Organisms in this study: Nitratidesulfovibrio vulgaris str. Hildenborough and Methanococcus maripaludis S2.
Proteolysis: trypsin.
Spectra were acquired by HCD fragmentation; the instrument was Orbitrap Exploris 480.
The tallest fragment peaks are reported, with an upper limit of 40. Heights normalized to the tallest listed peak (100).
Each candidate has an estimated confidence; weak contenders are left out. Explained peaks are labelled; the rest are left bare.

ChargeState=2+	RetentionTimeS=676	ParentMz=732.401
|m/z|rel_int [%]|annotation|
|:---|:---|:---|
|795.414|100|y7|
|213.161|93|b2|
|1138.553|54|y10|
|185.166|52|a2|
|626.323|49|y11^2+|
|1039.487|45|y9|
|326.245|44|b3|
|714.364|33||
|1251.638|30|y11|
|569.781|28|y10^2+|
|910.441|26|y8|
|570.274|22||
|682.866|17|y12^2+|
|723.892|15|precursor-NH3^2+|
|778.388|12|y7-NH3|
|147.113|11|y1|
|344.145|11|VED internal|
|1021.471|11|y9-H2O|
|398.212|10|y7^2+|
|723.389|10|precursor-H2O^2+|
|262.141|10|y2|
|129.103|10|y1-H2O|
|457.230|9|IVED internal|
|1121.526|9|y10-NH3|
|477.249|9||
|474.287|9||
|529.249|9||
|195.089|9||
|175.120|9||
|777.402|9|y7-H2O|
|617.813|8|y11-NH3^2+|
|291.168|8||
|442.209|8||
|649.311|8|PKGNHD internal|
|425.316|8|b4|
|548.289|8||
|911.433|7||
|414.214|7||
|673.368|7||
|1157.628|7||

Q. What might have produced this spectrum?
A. VLIVEDPKGNHDK, probability 99%

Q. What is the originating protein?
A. Uncharacterized protein (MMP1498, Q6LX54, Methanococcus maripaludis), residues 130 to 142.

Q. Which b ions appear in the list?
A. b2, b3 and b4.

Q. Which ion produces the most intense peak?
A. The peak at m/z 795.414 is assigned to y7, which represents the last 7 residues (PKGNHDK), charge 1+.